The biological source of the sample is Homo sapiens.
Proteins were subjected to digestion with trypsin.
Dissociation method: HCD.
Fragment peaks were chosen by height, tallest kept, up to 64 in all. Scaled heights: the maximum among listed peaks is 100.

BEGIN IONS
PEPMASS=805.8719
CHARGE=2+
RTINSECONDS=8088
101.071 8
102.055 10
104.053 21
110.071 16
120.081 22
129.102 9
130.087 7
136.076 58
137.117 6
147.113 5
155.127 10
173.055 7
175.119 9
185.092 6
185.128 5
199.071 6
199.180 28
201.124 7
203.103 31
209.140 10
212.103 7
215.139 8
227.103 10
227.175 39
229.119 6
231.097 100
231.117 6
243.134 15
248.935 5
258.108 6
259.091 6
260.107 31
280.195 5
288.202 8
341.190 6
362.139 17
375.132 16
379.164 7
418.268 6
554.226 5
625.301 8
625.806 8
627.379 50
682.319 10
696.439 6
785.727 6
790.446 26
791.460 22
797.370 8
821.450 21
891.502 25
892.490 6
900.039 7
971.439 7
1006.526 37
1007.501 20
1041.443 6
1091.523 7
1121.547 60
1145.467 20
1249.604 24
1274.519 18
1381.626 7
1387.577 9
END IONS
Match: TEMQDN(deam)TYPEILR (secure)
Elemental formula: C68H107N17O26S
Precursor error: -0.1 ppm
Backbone bonds with an ion: 9 of 12
Protein's organism: Homo sapiens
Residues the ladder does not order: T1-E2, P9-I11
Fragment annotation: 101.071 -> imm(Q) | 102.055 -> imm(E) | 104.053 -> imm(M) | 136.076 -> imm(Y) | 175.119 -> y1+ | 199.180 -> int IL-CO | 203.103 -> a2+ | 215.139 -> int EI-CO | 227.103 -> int PE | 227.175 -> int IL | 231.097 -> b2+ | 243.134 -> int EI | 260.107 -> int MQ | 288.202 -> y2+ | 362.139 -> b3+ | 375.132 -> int MQD | 625.301 -> y10++ | 625.806 -> y10++ M+1 | 627.379 -> y5+ | 682.319 -> y11-NH3++ | 790.446 -> y6+ | 797.370 -> precursor-NH3++ | 891.502 -> y7+ | 1006.526 -> y8+ | 1121.547 -> y9+ | 1249.604 -> y10+